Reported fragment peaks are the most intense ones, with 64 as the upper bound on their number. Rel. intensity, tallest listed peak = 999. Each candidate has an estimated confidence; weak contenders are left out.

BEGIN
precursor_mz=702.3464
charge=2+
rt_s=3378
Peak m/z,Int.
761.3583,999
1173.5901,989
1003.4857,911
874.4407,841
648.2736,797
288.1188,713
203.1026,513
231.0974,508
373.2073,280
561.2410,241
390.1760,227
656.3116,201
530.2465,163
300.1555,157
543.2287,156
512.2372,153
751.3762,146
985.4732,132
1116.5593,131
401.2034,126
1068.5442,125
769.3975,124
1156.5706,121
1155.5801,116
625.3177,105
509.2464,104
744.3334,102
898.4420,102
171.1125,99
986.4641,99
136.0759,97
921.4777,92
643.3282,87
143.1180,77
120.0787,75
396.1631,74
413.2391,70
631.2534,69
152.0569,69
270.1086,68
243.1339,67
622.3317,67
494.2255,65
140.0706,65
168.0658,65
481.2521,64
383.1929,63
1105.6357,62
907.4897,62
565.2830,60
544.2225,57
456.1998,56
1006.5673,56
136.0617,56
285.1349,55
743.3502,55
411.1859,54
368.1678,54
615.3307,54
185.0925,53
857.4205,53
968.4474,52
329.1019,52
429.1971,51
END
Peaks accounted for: 390.1760 [y3 +HFS], 561.2410 [y5 +GN], 648.2736 [y6 +S], 761.3583 [y7 +L], 874.4407 [y8 +I], 1003.4857 [y9 +E], 1116.5593 [y10 +L], 1173.5901 [y11 +G], 231.0974 [b2 +TE], 288.1188 [b3 +G], 401.2034 [b4 +L], 530.2465 [b5 +E], 643.3282 [b6 +I], 543.2287 [y5-18], 631.2534 [y6-17], 743.3502 [y7-18], 744.3334 [y7-17], 857.4205 [y8-17], 985.4732 [y9-18], 986.4641 [y9-17], 1155.5801 [y11-18], 1156.5706 [y11-17], 270.1086 [b3-18], 383.1929 [b4-18], 512.2372 [b5-18], 625.3177 [b6-18], 203.1026 [a2], 373.2073 [a4], 615.3307 [a6], 143.1180 [int. GL-28], 171.1125 [int. GL], 243.1339 [int. LE], 285.1349 [int. HF], 300.1555 [int. EGL], 396.1631 [int. SGNH], 413.2391 [int. GLEI], 429.1971 [int. EGLE], 456.1998 [int. GNHF], 120.0787 [immonium F]
Candidate: TEGLEILSGNHFS (confidence 99%)
Mods: none; Calculated monoisotopic mass: 1402.6729 Da; Cleavages seen: 8 of 12; Protein match: Retinol dehydrogenase 11 (RDH11, Q8TC12); Position in protein: 273-285; Species: Homo sapiens

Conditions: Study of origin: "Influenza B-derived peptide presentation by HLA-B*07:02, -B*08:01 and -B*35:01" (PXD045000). The sample material stems from Homo sapiens. Measurement was carried out with no protease digestion. The instrument in this experiment was Q Exactive.